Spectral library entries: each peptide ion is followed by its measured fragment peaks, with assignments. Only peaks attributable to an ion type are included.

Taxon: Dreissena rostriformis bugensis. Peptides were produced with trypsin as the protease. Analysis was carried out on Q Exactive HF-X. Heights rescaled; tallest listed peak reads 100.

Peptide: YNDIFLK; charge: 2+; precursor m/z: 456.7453
136.076; 100 <imm. Y> / 147.113; 26 <y1> / 120.081; 24 <imm. F> / 129.103; 22 <y1-H2O> / 407.266; 15 <y3>
749.421; 15 <y6> / 130.087; 15 <y1-NH3> / 343.161; 13 <internal NDI> / 260.197; 13 <y2> / 635.380; 10 <y5>
376.187; 9 <internal DIF> / 229.118; 7 <internal DI> / 732.393; 7 <y6-NH3> / 490.228; 7 <internal NDIF> / 520.350; 6 <y4>
201.125; 6 <internal DI-CO> / 261.160; 6 <internal IF> / 230.077; 5 <internal ND> / 261.087; 5 <b2-NH3> / 233.165; 4 <internal IF-CO>
278.114; 4 <b2> / 393.139; 4 <b3>
Confidence in the match: 99%

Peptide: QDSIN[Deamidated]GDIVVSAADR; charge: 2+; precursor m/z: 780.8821
1117.545; 100 <y11> / 830.470; 47 <y8> / 618.321; 42 <y6> / 175.119; 41 <y1> / 1002.524; 38 <y10>
519.252; 36 <y5> / 313.113; 31 <b3-H2O> / 331.127; 26 <b3> / 244.092; 26 <b2> / 201.124; 20 <internal SI>
945.498; 19 <y9> / 226.082; 17 <b2-H2O> / 1230.621; 16 <y12> / 173.129; 14 <internal SI-CO> / 1317.664; 14 <y13>
771.875; 14 <parent-H2O++> / 101.071; 13 <a1> / 427.183; 12 <b4-NH3> / 541.225; 11 <b5-H2O>
Confidence in the match: 99%

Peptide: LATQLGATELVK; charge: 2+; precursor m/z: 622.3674
717.416; 100 <y7> / 830.501; 71 <y8> / 230.114; 52 <internal GAT> / 185.129; 44 <b2> / 129.103; 40 <y1-H2O>
147.113; 38 <y1> / 157.134; 34 <a2> / 101.071; 19 <imm. Q> / 212.104; 19 <internal GAT-H2O> / 130.087; 19 <y1-NH3>
941.537; 18 <y9-NH3> / 660.400; 15 <y6> / 268.165; 14 <b3-H2O> / 589.360; 14 <y5>
Confidence in the match: 99%